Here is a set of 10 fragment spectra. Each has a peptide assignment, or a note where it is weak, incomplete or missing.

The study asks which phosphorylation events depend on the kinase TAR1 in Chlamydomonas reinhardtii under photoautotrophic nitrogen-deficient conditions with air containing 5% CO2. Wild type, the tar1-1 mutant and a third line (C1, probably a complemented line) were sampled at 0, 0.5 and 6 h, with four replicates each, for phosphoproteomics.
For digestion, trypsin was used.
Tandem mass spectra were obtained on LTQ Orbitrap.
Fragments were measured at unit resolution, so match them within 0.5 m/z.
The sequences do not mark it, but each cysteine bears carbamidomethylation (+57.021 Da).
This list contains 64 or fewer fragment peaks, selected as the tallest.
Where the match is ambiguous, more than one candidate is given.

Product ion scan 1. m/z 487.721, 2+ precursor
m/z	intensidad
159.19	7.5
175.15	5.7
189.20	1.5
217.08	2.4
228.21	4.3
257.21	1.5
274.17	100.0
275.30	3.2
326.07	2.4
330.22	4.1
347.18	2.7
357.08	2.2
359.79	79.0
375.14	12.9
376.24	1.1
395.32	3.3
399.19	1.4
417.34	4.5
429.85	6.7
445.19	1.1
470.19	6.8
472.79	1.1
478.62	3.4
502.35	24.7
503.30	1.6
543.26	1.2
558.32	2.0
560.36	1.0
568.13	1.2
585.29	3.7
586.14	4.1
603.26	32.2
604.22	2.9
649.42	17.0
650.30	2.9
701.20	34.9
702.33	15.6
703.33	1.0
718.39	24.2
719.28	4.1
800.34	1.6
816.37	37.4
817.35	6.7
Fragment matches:
m/z 175.15: y_1 +R
m/z 274.17: y_2 +V
m/z 502.35: y_4 +LD
m/z 649.42: y_5 +F
m/z 816.37: y_6 +S[Phospho]
m/z 159.19: b_2 +SA
m/z 326.07: b_3 +S[Phospho]
m/z 586.14: b_5 +FL
m/z 701.20: b_6 +D
m/z 800.34: b_7 +V
m/z 718.39: y_6-H3PO4
m/z 359.79: y_6-H3PO4++
m/z 395.32: y_7-H3PO4++
m/z 228.21: b_3-H3PO4
m/z 375.14: b_4-H3PO4
m/z 603.26: b_6-H3PO4
m/z 376.24: b_4-H3PO4 isotope
m/z 503.30: y_4 isotope
m/z 604.22: b_6-H3PO4 isotope
m/z 650.30: y_5 isotope
m/z 719.28: y_6-H3PO4 isotope
m/z 817.35: y_6 isotope
Assignment: SAS[Phospho]FLDVR - near certain
Share of listed intensity explained: 86%; Backbone bonds with an ion: 6 of 7

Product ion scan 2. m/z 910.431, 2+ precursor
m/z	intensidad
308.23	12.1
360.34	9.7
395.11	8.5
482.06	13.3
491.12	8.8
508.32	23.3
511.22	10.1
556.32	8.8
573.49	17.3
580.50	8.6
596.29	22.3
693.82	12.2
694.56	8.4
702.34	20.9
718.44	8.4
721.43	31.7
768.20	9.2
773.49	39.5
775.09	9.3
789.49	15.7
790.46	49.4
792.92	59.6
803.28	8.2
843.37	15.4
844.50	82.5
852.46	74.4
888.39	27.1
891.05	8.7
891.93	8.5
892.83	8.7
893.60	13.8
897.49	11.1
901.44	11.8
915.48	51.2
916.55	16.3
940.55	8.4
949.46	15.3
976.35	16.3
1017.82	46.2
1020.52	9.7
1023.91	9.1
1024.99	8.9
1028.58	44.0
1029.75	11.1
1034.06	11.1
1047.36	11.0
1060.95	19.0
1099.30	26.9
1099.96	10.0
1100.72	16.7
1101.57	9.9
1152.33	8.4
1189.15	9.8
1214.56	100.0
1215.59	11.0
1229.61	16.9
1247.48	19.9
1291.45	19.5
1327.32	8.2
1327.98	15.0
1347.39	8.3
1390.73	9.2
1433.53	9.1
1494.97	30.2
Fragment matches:
m/z 360.34: y_4
m/z 573.49: y_7 +AAA
m/z 702.34: y_8 +E
m/z 773.49: y_9 +A
m/z 844.50: y_10 +A
m/z 915.48: y_11 +A
m/z 1028.58: y_12 +I
m/z 1214.56: y_14 +DA
m/z 1494.97: y_16 +S[Phospho]I
m/z 721.43: b_6
m/z 976.35: b_9 +AIA
m/z 1047.36: b_10 +A
m/z 1247.48: b_12 +AE
m/z 556.32: y_7-NH3
m/z 897.49: y_11-H2O
m/z 308.23: b_3-H2O
m/z 395.11: b_4-H3PO4
m/z 508.32: b_5-H3PO4
m/z 888.39: b_8-NH3
m/z 949.46: b_10-H3PO4
m/z 1020.52: b_11-H3PO4
m/z 1229.61: b_12-H2O
m/z 901.44: precursor-H2O++
m/z 916.55: y_11 isotope
m/z 1029.75: y_12 isotope
m/z 1215.59: y_14 isotope
Assignment: NPNS[Phospho]IDAIAAAEAAAAAAK - near certain
Share of listed intensity explained: 51%; Backbone bonds with an ion: 10 of 18

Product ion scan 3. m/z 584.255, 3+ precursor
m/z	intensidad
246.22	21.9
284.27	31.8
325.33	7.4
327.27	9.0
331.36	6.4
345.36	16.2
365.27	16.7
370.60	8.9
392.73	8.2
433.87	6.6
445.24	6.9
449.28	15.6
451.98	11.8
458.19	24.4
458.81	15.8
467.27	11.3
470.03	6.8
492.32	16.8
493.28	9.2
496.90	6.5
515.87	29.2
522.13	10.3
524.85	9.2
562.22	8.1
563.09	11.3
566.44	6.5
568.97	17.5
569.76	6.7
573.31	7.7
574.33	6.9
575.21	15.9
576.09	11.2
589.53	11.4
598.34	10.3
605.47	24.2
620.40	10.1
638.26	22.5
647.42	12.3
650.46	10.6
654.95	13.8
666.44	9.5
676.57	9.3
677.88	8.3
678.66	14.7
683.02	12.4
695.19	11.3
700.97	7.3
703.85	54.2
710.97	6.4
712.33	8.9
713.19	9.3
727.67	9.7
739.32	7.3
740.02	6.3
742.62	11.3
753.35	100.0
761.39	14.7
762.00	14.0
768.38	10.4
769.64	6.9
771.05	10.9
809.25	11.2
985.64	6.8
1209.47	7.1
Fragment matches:
m/z 246.22: y_2 +AR
m/z 345.36: y_3 +V
m/z 458.19: y_4 +L
m/z 605.47: y_5 +M[Oxidation]
m/z 676.57: y_6 +A
m/z 703.85: b_15++
m/z 753.35: b_16++ +V
m/z 327.27: y_3-H2O
m/z 575.21: b_6-H3PO4
m/z 712.33: b_7-H2O
m/z 524.85: b_13-H3PO4++
m/z 598.34: b_14-H3PO4++
m/z 654.95: b_15-H3PO4++
m/z 740.02: b_17-H3PO4++
Assignment: S[Phospho]M[Oxidation]GSTLGSSGGGAM[Oxidation]LVAR - long shot; else SM[Oxidation]GSTLGSS[Phospho]GGGAM[Oxidation]LVAR - long shot; else SM[Oxidation]GS[Phospho]TLGSSGGGAM[Oxidation]LVAR - long shot; else SM[Oxidation]GST[Phospho]LGSSGGGAM[Oxidation]LVAR - long shot
Localization is not certain.

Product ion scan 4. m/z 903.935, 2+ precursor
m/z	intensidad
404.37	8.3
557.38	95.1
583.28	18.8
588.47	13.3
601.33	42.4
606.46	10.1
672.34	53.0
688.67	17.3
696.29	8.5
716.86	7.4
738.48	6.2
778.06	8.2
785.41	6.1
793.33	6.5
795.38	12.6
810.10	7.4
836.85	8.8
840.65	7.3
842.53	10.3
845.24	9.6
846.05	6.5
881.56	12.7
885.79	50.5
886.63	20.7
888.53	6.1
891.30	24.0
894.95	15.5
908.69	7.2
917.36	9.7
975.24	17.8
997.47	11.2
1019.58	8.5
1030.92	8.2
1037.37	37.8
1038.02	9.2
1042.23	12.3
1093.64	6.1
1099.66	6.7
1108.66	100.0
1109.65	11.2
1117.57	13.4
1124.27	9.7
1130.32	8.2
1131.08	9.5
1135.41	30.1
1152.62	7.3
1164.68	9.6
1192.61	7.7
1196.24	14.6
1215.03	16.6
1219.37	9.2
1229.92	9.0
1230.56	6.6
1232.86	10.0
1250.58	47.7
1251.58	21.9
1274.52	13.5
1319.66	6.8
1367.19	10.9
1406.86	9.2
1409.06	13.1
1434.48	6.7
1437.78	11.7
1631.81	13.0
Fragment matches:
m/z 557.38: y_5
m/z 672.34: y_6 +D
m/z 785.41: y_7 +I
m/z 1108.66: y_10 +PLL
m/z 1135.41: b_12
m/z 1250.58: b_13 +D
m/z 881.56: y_8-NH3
m/z 601.33: b_8-H3PO4
m/z 891.30: b_10-H2O
m/z 1117.57: b_12-H2O
m/z 1152.62: b_13-H3PO4
m/z 1437.78: b_16-H3PO4
m/z 1319.66: a_14
m/z 894.95: precursor-H2O++
m/z 1109.65: y_10 isotope
m/z 1251.58: b_13 isotope
Assignment: S[Phospho]AGSGSTAPLLIDPSTPR - long shot; else SAGSGST[Phospho]APLLIDPSTPR - long shot; else SAGSGS[Phospho]TAPLLIDPSTPR - long shot; else SAGS[Phospho]GSTAPLLIDPSTPR - long shot
Localization is not certain.

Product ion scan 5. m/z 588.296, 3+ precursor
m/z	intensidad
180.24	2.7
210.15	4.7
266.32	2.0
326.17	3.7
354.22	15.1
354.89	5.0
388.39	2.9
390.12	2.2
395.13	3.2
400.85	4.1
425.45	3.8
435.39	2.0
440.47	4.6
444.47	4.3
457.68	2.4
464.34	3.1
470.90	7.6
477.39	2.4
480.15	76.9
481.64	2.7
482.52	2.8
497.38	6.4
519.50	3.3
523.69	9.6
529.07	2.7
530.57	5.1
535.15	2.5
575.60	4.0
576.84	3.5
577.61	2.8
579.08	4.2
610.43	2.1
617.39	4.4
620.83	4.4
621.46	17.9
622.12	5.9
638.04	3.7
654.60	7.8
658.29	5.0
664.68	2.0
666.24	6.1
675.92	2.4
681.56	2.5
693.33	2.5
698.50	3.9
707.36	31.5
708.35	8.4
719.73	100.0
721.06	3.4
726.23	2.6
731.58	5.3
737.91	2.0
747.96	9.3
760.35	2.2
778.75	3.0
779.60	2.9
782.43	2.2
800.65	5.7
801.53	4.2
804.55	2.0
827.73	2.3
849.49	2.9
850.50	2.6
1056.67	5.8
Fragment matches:
m/z 440.47: y_3 +QHR
m/z 610.43: y_5 +AV
m/z 707.36: y_6 +P
m/z 354.22: y_6++
m/z 849.49: y_8 +AA
m/z 425.45: y_8++
m/z 621.46: y_12++
m/z 719.73: y_14++ +PV
m/z 326.17: b_3 +ASS[Phospho]
m/z 1056.67: b_11
m/z 444.47: b_10-H3PO4++
m/z 480.15: b_11-H3PO4++ or y_14+++
m/z 708.35: y_6 isotope
Assignment: ASS[Phospho]PVAAHLAAPAVQHR - likely; else AS[Phospho]SPVAAHLAAPAVQHR - long shot
Localization is not certain.

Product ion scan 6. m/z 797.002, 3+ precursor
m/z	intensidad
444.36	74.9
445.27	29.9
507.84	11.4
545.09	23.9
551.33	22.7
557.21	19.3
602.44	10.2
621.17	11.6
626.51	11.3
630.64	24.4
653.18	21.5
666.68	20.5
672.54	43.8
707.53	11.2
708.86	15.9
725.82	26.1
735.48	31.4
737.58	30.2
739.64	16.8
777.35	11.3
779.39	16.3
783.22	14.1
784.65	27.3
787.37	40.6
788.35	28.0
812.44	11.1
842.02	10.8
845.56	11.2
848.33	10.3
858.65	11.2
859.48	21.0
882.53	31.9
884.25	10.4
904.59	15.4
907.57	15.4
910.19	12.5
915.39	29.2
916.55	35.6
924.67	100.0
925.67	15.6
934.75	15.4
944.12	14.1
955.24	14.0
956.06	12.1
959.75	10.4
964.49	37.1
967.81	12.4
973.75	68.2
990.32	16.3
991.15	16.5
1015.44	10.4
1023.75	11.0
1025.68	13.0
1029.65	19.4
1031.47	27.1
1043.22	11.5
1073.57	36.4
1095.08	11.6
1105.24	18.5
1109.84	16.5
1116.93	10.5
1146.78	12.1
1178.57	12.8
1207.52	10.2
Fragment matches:
m/z 444.36: y_4
m/z 557.21: y_5 +L
m/z 672.54: y_6 +D
m/z 787.37: y_7 +D
m/z 916.55: y_8 +E
m/z 1031.47: y_9 +D
m/z 602.44: y_11++ +GD
m/z 882.53: y_15++
m/z 1073.57: y_19++
m/z 626.51: b_6
m/z 737.58: b_13++
m/z 859.48: b_15++ +ED
m/z 973.75: b_17++ +DL
m/z 924.67: b_17-H3PO4++
m/z 964.49: b_17-H2O++
m/z 1029.65: b_19-H3PO4++
m/z 445.27: y_4 isotope
Assignment: DKPLATYS[Phospho]DDGDDEDDLPLSK - toss-up; else DKPLAT[Phospho]YSDDGDDEDDLPLSK - long shot; else DKPLATY[Phospho]SDDGDDEDDLPLSK - long shot
Localization is not certain.

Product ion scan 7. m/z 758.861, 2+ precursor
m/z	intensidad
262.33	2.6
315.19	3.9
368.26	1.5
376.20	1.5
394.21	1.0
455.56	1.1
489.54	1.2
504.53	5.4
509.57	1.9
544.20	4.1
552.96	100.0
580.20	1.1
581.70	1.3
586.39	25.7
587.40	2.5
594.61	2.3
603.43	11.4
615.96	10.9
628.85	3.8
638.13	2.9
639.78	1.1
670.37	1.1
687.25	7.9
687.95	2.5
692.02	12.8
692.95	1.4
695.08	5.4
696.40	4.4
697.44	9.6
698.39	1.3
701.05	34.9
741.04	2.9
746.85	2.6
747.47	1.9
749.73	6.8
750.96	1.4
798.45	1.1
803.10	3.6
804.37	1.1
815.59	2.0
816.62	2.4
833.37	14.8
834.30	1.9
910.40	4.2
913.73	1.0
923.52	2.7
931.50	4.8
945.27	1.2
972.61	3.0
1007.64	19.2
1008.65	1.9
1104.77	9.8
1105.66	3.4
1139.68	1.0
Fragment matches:
m/z 262.33: y_2 +SR
m/z 586.39: y_5 +PLN
m/z 910.40: y_8 +PVQ
m/z 1007.64: y_9 +P
m/z 504.53: y_9++
m/z 1104.77: y_10 +P
m/z 552.96: y_10++
m/z 603.43: y_11++ +T
m/z 931.50: b_9
m/z 696.40: y_6-H2O
m/z 697.44: y_6-NH3
m/z 638.13: y_12-H3PO4++
m/z 315.19: b_4-H3PO4
m/z 833.37: b_9-H3PO4
m/z 587.40: y_5 isotope
m/z 698.39: y_6-NH3 isotope
m/z 834.30: b_9-H3PO4 isotope
m/z 1008.65: y_9 isotope
m/z 1105.66: y_10 isotope
Assignment: SGS[Phospho]TPPPVQPLNSR - long shot; else SGST[Phospho]PPPVQPLNSR - long shot; else S[Phospho]GSTPPPVQPLNSR - long shot
Localization is not certain.

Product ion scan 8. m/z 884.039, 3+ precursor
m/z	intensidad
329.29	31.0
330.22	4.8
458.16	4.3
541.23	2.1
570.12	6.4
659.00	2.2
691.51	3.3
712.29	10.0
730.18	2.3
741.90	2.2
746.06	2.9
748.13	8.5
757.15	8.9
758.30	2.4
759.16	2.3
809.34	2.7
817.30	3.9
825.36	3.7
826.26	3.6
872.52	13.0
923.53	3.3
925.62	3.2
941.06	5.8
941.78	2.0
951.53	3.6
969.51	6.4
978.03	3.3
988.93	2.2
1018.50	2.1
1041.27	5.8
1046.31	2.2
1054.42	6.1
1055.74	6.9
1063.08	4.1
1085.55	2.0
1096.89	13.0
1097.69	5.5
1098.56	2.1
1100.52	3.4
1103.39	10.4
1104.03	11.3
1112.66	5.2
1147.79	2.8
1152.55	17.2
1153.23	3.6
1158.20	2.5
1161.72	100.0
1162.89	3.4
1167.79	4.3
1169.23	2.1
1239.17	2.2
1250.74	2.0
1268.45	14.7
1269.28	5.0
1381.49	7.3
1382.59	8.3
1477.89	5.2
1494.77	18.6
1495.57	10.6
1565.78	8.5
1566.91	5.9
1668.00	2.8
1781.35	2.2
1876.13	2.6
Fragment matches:
m/z 329.29: y_3 +PGR
m/z 458.16: y_4 +E
m/z 817.30: y_7 +DDE
m/z 1085.55: y_9 +TS[Phospho]
m/z 1382.59: y_12 +LLA
m/z 1055.74: y_19++
m/z 541.23: b_6
m/z 1268.45: b_13
m/z 1381.49: b_14 +L
m/z 691.51: b_14++
m/z 1494.77: b_15 +L
m/z 748.13: b_15++
m/z 1565.78: b_16 +A
m/z 1096.89: b_21++
m/z 1161.72: b_22++ +E
m/z 757.15: y_14-H3PO4++
m/z 969.51: y_17-H2O++
m/z 978.03: y_18-H3PO4++
m/z 1112.66: b_22-H3PO4++
m/z 1152.55: b_22-H2O++
m/z 1566.91: b_16 isotope
Assignment: LGEPGSGPDDDEVLLATS[Phospho]DDEEPGR - toss-up; else LGEPGSGPDDDEVLLAT[Phospho]SDDEEPGR - toss-up
Localization is not certain.

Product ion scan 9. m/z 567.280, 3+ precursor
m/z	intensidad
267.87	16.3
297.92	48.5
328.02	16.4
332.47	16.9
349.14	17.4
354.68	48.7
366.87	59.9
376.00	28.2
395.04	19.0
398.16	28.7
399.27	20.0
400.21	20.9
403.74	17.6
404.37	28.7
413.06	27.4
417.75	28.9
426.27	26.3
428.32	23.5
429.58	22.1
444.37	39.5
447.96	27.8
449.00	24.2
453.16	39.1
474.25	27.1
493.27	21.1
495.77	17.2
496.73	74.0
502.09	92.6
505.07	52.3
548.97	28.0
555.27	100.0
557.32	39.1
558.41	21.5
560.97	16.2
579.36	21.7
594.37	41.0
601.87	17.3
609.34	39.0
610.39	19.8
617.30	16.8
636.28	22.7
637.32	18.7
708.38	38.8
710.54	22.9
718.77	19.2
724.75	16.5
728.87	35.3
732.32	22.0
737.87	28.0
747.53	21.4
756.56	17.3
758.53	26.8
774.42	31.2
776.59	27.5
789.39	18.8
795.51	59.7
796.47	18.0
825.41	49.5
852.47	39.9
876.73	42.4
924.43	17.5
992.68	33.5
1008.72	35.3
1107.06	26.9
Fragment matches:
m/z 400.21: y_4
m/z 594.37: y_6 +PP
m/z 453.16: y_9++ +GSS[Phospho]
m/z 496.73: y_10++ +S
m/z 609.34: b_7
m/z 708.38: b_8 +V
m/z 354.68: b_8++
m/z 795.51: b_9 +S
m/z 398.16: b_9++
m/z 852.47: b_10 +G
m/z 404.37: y_9-H3PO4++
m/z 447.96: y_10-H3PO4++
m/z 417.75: b_10-H2O++
m/z 505.07: b_12-H3PO4++
m/z 601.87: b_14-H3PO4++
m/z 610.39: b_7 isotope
m/z 796.47: b_9 isotope
Assignment: RLPGAGGVSGSS[Phospho]PPPGAR - very likely; else RLPGAGGVSGS[Phospho]SPPPGAR - long shot
Localization is not certain.
Share of listed intensity explained: 31%; Backbone bonds with an ion: 6 of 17

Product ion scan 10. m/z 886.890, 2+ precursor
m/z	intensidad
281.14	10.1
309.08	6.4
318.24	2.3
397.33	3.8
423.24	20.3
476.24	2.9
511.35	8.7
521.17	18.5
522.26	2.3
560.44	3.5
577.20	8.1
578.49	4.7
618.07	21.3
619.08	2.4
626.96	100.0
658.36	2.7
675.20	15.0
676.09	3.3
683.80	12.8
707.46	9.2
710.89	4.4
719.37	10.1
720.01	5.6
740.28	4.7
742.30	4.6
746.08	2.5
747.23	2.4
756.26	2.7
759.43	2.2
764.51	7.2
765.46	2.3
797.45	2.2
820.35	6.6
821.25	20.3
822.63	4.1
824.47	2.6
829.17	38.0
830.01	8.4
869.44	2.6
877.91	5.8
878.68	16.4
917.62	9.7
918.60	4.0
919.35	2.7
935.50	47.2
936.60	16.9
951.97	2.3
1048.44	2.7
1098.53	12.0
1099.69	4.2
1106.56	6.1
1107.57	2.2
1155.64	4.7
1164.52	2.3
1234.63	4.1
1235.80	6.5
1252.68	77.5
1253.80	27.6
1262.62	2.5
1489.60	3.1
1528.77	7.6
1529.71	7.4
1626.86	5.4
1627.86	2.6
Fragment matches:
m/z 397.33: y_3 +LHK
m/z 511.35: y_4 +N
m/z 707.46: y_6 +PV
m/z 764.51: y_7 +G
m/z 935.50: y_10 +GGG
m/z 1098.53: y_11 +Y
m/z 1155.64: y_12 +G
m/z 578.49: y_12++
m/z 1252.68: y_13 +P
m/z 626.96: y_13++
m/z 683.80: y_14++ +N
m/z 719.37: y_15++ +A
m/z 521.17: b_5
m/z 618.07: b_6 +P
m/z 675.20: b_7 +G
m/z 1262.62: b_14
m/z 1489.60: b_16 +NL
m/z 917.62: y_10-H2O
m/z 309.08: b_4-H3PO4
m/z 423.24: b_5-H3PO4
m/z 577.20: b_7-H3PO4
m/z 740.28: b_8-H3PO4
m/z 820.35: b_8-H2O
m/z 821.25: b_8-NH3
m/z 797.45: b_9-H3PO4
m/z 1048.44: b_12-H2O
m/z 1164.52: b_14-H3PO4
m/z 1528.77: b_17-H3PO4
m/z 877.91: precursor-H2O++
m/z 522.26: b_5 isotope
m/z 619.08: b_6 isotope
m/z 676.09: b_7 isotope
m/z 765.46: y_7 isotope
m/z 936.60: y_10 isotope
m/z 1099.69: y_11 isotope
m/z 1253.80: y_13 isotope
m/z 1529.71: b_17-H3PO4 isotope
Assignment: [Gln->pyro-Glu]-QGS[Phospho]ANPGYGGGGPVNLHK - near certain
Share of listed intensity explained: 77%; Backbone bonds with an ion: 11 of 17